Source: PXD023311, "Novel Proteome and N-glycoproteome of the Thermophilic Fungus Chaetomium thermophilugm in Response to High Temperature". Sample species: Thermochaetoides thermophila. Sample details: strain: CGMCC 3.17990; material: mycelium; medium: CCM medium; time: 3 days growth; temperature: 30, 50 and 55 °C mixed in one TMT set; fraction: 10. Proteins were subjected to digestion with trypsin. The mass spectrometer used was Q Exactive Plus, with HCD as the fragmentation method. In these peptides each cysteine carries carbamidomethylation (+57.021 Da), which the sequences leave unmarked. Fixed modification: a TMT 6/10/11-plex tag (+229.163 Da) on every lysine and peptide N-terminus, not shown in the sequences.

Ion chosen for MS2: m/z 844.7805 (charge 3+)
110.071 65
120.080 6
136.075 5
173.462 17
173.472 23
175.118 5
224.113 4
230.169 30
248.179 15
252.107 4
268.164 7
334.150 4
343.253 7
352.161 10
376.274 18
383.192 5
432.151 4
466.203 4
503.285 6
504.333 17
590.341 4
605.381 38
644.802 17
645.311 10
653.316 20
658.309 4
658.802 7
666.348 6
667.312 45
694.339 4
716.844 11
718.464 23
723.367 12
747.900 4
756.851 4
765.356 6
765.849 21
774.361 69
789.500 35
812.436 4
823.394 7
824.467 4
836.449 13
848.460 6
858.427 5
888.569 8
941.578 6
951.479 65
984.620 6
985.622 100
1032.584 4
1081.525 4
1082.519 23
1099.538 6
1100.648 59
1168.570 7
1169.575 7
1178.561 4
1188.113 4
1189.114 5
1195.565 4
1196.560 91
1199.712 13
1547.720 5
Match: LCYGLDMNHVDPVAITQK
Confidence in the match: confident
Modifications: only the fixed ones
Molecular formula: C106[13C]8H184N26[15N]2O32S2
Calculated monoisotopic mass: 2531.3282 Da
Explained intensity: 80%
Bond coverage: 17 of 17
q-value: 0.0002
From protein: Ribonucleoside-diphosphate reductase (CTHT_0007080, G0RYL1)
Position in protein: 25-42
Protein's organism: Chaetomium thermophilum
Neutral mass: 2531.320 Da
Residues the ladder does not order: none
Assigned peaks:
985.622 y(7)
1196.560 b(8)
774.361 b(11)^2
110.071 immonium H
951.479 b(6)
1100.648 y(8)
667.312 b(9)^2
605.381 y(3)
789.500 y(5)
230.169 cleaved tag
1082.519 b(7)
718.464 y(4)
765.849 b(11)-NH3^2
376.274 y(1)
504.333 y(2)
1199.712 y(9)
836.449 b(5)
723.367 b(4)
716.844 b(10)^2
352.161 internal-HVD
888.569 y(6)
268.164 internal-PVA
343.253 b(1)
658.802 b(9)-NH3^2
1169.575 a(8) 13C
1168.570 a(8)
765.356 b(11)-H2O^2
666.348 b(3)
503.285 b(2)
383.192 internal-DPVA
136.075 immonium Y
1547.720 b(11)
224.113 internal-NH-CO
466.203 internal-NHVD
252.107 internal-NH
658.309 b(9)-H2O^2